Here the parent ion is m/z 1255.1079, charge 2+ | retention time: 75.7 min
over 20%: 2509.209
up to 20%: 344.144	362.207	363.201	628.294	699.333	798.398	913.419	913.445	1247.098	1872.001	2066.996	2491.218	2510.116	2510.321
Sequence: VEDVNAAVDGSTDGGSVFSQLVQSK (90%)
Formula: C105H169N29O42
Theoretical neutral mass: 2508.1980 Da
Precursor error: +1.3 ppm
Intensity explained: 87%
Cleavages seen: 7 of 24
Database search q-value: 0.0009
From protein: Capsid and scaffold protein (A0A6M4B771)
Neutral mass: 2508.201 Da
Peptide ends: one end was not made by the enzyme
Stretches of unproven order: V1-D3, N5-A6, G10-V22, Q23-K25
Peak identities:
362.207	y3
2066.996	y21
344.144	b3
628.294	b6
699.333	b7
798.398	b8
913.419	b9
2509.209	p

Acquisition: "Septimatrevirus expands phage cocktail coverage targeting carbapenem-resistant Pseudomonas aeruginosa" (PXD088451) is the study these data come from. Protease used: trypsin. The instrument used was timsTOF HT.